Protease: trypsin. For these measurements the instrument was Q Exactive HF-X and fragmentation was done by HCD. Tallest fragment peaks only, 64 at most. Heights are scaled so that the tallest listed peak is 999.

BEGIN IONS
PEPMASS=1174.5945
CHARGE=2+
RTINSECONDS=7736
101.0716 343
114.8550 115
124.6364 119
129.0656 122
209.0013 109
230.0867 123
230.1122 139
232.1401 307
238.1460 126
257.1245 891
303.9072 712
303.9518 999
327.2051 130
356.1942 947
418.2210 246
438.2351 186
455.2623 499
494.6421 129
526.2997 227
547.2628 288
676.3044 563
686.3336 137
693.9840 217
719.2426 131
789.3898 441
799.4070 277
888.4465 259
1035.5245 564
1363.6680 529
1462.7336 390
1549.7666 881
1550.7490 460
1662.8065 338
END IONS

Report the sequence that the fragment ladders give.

A neutral mass of 2347.174 Da follows from the precursor at m/z 1174.5945 with charge 2+.

y ions, from the C-terminus, starting at water plus a proton (19.018):
y2 232.1401: +213.1223 = maybe G + R, or N + V; order not shown
y3 418.2210: +186.0809 = W
y4 547.2628: +129.0418 = E
y5 676.3044: +129.0416 = E
y6 789.3898: +113.0854 = L/I
y7 888.4465: +99.0567 = V
y8 1035.5245: +147.0780 = F
y? 1363.6680: +328.1435 = a stretch of undetermined residues
y? 1462.7336: +99.0656 = V
y? 1549.7666: +87.0330 = S
Intact peptide (MH+) less the final y ion: 798.42 = a stretch of undetermined residues

b series (read from the N-terminus; start 1.007, a proton):
b? 129.0656: +128.0583 = maybe Q, or A + G; order not shown
b? 257.1245: +128.0589 = Q
b? 356.1942: +99.0697 = V
b? 455.2623: +99.0681 = V
b? 526.2997: +71.0374 = A
b? 686.3336: +160.0339 = C(+57.02)
b? 799.4070: +113.0734 = L/I

These steps get as far as [gap 128.0583]QVVAC(+57.02)LSV[gap 328.1435]FVLEEW[gap 213.1223], leaving the gaps open. Mass does not tell L from I, so L stands for either.

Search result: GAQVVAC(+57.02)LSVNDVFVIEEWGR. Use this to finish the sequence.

GA weighs 128.059, for the gap of 128.0583.
NDV weighs 328.138, for the gap of 328.1435.
GR weighs 213.123, for the gap of 213.1223.
Its calculated mass is 2347.163 Da, and the precursor gives 2347.174.

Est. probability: 0.99
Annotated peaks:
b4 356.1942
b3 257.1245
y13 1549.7666
y8 1035.5245
y5 676.3044
y11 1363.6680
b5 455.2623
y6 789.3898
y12 1462.7336
a2 101.0716
y2 232.1401
y4 547.2628
b8 799.4070
y7 888.4465
y3 418.2210
b6 526.2997
b5-NH3 438.2351
b7 686.3336
int. QVV 327.2051
b2 129.0656